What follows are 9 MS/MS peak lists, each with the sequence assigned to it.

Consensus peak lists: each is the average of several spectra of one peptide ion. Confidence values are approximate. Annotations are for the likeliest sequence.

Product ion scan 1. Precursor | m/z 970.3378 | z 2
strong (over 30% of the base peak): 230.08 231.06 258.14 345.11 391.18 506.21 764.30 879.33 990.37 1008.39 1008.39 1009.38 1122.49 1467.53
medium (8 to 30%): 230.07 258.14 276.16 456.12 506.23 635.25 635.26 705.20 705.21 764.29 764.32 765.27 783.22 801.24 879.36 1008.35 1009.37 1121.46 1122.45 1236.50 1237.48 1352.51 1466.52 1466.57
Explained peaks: y2 = 276.16 | y3 = 391.18 | y4 = 506.21 | y5 = 635.25 | y6 = 764.30 | y7 = 879.33 | y8 = 1008.35 | y9 = 1121.46 | y10 = 1236.50 | y12 = 1466.52 | b3 = 230.08 | b4 = 345.11 | y2-18 = 258.14 | y8-18 = 990.37 | b5-18 = 456.12 | b8-18 = 801.24 | internal DD = 231.06 | y8 iso1 = 1009.37 | y9 iso1 = 1122.45 | y10 iso1 = 1237.48 | y12 iso1 = 1467.53
First choice: GGDDEDDDLEDEEDDEK
How sure: near certain

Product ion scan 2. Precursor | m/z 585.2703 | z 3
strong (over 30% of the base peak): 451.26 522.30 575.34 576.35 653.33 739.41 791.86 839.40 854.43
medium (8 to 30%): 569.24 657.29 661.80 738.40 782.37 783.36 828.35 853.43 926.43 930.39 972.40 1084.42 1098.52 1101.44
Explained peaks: y3 = 451.26 | y4 = 522.30 | y5 = 653.33 | y6 = 782.37 | y7 = 839.40 | y8 = 926.43 | y12^2 = 661.80 | y14^2 = 791.86 | b5 = 569.24 | b8 = 828.35 | b10 = 972.40 | b11 = 1101.44 | b11-17 = 1084.42 | internal PYHSAT = 657.29 | y6 iso1 = 783.36
First choice: GNPYHSATSGEMAIYR
How sure: near certain

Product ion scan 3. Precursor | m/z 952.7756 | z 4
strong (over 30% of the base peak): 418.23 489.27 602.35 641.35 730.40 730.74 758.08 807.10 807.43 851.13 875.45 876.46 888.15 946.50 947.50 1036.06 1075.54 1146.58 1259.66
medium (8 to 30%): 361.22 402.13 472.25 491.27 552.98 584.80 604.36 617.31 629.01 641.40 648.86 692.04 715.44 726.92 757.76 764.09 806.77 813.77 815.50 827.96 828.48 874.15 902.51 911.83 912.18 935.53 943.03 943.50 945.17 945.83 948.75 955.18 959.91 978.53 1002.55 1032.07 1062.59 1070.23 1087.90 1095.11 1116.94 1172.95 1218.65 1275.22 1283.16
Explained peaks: y3 = 361.22 | y4 = 418.23 | y5 = 489.27 | y6 = 602.35 | y7 = 715.44 | y8 = 875.45 | y9 = 946.50 | y10 = 1075.54 | y11 = 1146.58 | y12 = 1259.66 | b12^2 = 584.80 | b13^2 = 641.35 | b16^2 = 827.96 | b22^2 = 1218.65 | b24^3 = 888.15 | b25^3 = 911.83 | b27^3 = 978.53 | y5-17 = 472.25 | b9-17 = 807.43 | b18-18^2 = 943.03 | b18-17^2 = 943.50 | b19-18^2 = 1036.06 | y9 iso1 = 947.50
First choice: GLKPGGSRAC(+57.02)ALILFLFTWVTFLIAEAC(+57.02)LLAGSVR
How sure: very likely

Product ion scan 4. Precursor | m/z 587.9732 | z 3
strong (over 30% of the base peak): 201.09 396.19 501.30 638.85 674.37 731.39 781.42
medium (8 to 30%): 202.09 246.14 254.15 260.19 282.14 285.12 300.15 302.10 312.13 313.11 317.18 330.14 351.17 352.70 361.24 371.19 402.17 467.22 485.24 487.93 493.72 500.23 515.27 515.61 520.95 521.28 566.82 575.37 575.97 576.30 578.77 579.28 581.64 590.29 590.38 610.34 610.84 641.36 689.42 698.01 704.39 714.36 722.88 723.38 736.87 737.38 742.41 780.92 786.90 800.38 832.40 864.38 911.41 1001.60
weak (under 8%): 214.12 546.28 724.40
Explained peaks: y2 = 260.19 | y3 = 361.24 | y5 = 575.37 | y6 = 689.42 | y9 = 1001.60 | y9^2 = 501.30 | y10^2 = 566.82 | y11^2 = 610.34 | y12^2 = 638.85 | y13^2 = 674.37 | y15^2 = 781.42 | y15^3 = 521.28 | b2 = 201.09 | b3 = 300.15 | y14-18^2 = 722.88 | y14-17^2 = 723.38 | b3-18 = 282.14 | internal PSKNTL = 641.36 | b2 iso1 = 202.09 | y11^2 iso1 = 610.84
First choice: EAVN(+0.98)AGSMPSKNTLTLK
How sure: near certain

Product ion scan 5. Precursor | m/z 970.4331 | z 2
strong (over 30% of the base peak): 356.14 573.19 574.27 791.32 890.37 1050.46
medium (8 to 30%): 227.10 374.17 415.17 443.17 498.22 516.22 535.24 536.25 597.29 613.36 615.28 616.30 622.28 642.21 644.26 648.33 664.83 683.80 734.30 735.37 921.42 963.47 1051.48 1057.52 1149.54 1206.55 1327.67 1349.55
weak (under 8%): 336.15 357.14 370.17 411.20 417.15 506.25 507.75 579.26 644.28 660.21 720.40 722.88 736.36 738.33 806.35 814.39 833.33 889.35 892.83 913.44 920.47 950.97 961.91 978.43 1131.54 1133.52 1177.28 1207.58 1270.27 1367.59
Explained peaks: y5 = 574.27 | y6 = 734.30 | y7 = 791.32 | y8 = 890.37 | b3 = 336.15 | b5 = 535.24 | b6 = 648.33 | b7 = 735.37 | b9 = 921.42 | b10 = 1050.46 | b11 = 1149.54 | b12 = 1206.55 | b11-18 = 1131.54 | b13-17 = 1349.55 | parent-17^2 = 961.91 | internal PE = 227.10 | internal PEE = 356.14 | internal DAEV = 415.17 | internal PEES = 443.17 | internal PEE iso1 = 357.14 | b7 iso1 = 736.36 | b10 iso1 = 1051.48
First choice: FTSAQISDAEVGC(+57.02)PEESL
How sure: near certain

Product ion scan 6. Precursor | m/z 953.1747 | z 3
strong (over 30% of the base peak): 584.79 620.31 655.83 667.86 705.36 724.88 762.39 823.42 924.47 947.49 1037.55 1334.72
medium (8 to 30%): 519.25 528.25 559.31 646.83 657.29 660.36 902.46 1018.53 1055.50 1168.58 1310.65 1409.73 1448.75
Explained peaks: y5 = 559.31 | y6 = 660.36 | y7 = 823.42 | y8 = 924.47 | y9 = 1037.55 | y12 = 1334.72 | y12^2 = 667.86 | y13 = 1448.75 | y13^2 = 724.88 | b6 = 657.29 | b10 = 1055.50 | b10^2 = 528.25 | b11 = 1168.58 | b11^2 = 584.79 | b12^2 = 620.31 | b13 = 1310.65 | b13^2 = 655.83 | b14 = 1409.73 | b14^2 = 705.36 | b15^2 = 762.39 | b10-18^2 = 519.25 | b13-18^2 = 646.83 | parent-17^3 = 947.49
First choice: GAYLHDPTTVIAAVNPSLLTYTEGVVR
How sure: very likely

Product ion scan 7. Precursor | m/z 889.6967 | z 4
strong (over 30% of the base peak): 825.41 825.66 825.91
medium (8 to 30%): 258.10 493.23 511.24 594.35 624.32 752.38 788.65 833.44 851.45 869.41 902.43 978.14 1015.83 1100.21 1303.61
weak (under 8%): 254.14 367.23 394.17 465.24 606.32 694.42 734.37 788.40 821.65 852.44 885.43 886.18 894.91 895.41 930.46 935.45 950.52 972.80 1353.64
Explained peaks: y9 = 930.46 | y13 = 1353.64 | y18^2 = 894.91 | y25^2 = 1303.61 | y25^3 = 869.41 | y26^3 = 902.43 | y27^3 = 935.45 | y28^3 = 978.14 | y29^3 = 1015.83 | y32^3 = 1100.21 | y32^4 = 825.41 | b2 = 258.10 | b5 = 511.24 | b6 = 624.32 | b7 = 752.38 | b8 = 851.45 | b9 = 950.52 | b4-18 = 394.17 | b5-18 = 493.23 | b6-18 = 606.32 | b7-18 = 734.37 | parent-17^4 = 885.43 | internal PGV = 254.14 | internal PGVL = 367.23 | internal PGVLQV = 594.35 | y32^4 iso1 = 825.66 | y32^4 iso2 = 825.91 | b8 iso1 = 852.44 | y18^2 iso1 = 895.41
First choice: EQPGVLQVVPSQTYQLHGPGSGTHQGTTHTLGLM
How sure: very likely

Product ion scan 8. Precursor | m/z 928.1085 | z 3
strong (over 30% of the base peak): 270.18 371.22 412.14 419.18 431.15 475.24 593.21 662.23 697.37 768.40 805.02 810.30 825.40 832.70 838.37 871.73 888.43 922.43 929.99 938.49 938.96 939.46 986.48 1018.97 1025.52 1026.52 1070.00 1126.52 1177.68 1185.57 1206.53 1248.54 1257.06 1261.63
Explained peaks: y5 = 697.37 | y6 = 768.40 | y8 = 986.48 | y10 = 1185.57 | y16^2 = 888.43 | y17^2 = 938.96 | y18^2 = 1018.97 | y20^2 = 1126.52 | y21^2 = 1206.53 | y22^2 = 1257.06 | y22^3 = 838.37 | b3 = 270.18 | b4 = 371.22 | y22-17^2 = 1248.54 | parent-17^3 = 922.43 | y17^2 iso1 = 939.46
First choice: GLVTC(+57.02)NTC(+57.02)TGYGSLLAQSMAHVQWK
How sure: very likely

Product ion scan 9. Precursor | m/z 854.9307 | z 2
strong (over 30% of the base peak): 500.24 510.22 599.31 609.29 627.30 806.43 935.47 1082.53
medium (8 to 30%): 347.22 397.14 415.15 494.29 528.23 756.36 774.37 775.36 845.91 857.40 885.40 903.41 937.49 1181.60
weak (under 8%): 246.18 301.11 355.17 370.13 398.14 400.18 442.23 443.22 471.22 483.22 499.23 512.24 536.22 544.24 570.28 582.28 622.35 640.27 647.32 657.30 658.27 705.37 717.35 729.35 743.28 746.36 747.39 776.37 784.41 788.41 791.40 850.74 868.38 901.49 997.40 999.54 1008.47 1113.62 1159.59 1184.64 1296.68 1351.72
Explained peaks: y2 = 246.18 | y3 = 347.22 | y4 = 494.29 | y5 = 622.35 | y7 = 806.43 | y8 = 935.47 | y9 = 1082.53 | y10 = 1181.60 | y12 = 1351.72 | b4 = 301.11 | b6 = 415.15 | b7 = 528.23 | b8 = 627.30 | b9 = 774.37 | b10 = 903.41 | y7-18 = 788.41 | b6-18 = 397.14 | b7-18 = 510.22 | b8-18 = 609.29 | b9-18 = 756.36 | b10-18 = 885.40 | a7 = 500.24 | a8 = 599.31 | parent-18^2 = 845.91
First choice: GAGDGGLVFEPSQFTVK
How sure: near certain

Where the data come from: The material is from Zea mays. Fragmentation by CID.